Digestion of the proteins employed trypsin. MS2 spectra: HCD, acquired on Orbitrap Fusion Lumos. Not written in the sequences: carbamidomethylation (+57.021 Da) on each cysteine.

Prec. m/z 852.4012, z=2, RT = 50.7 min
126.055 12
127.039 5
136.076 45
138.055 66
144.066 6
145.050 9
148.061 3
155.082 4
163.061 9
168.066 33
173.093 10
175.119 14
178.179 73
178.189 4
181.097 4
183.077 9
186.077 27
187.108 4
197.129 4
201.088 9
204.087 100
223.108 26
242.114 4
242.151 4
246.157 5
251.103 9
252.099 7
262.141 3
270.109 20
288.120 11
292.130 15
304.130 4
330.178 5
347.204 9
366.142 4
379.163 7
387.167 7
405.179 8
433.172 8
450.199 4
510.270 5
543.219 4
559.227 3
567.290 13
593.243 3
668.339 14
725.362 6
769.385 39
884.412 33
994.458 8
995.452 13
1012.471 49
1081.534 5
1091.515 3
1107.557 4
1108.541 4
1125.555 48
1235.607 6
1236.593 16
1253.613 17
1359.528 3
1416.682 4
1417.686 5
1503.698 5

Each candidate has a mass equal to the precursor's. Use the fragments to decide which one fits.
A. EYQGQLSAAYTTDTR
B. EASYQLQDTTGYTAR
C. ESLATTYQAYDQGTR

B
Number of matched b and y ions: 1 for A, 15 for B and 1 for C.

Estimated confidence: very high, 99%
Fragment assignments: 136.076 [imm(Y)], 173.093 [a2], 175.119 [y1], 183.077 [b2-H2O], 201.088 [b2], 223.108 [internal SY-CO], 242.151 [internal QL], 246.157 [y2], 251.103 [internal SY], 270.109 [b3-H2O], 288.120 [b3], 292.130 [internal YQ], 330.178 [y3-NH3], 347.204 [y3], 379.163 [internal SYQ], 433.172 [b4-H2O], 450.199 [internal ASYQ], 510.270 [y4], 567.290 [y5], 668.339 [y6], 769.385 [y7], 884.412 [y8], 994.458 [y9-H2O], 995.452 [y9-NH3], 1012.471 [y9], 1125.555 [y10], 1235.607 [y11-H2O], 1236.593 [y11-NH3], 1253.613 [y11], 1416.682 [y12], 1417.686 [y12 M+1], 1503.698 [y13]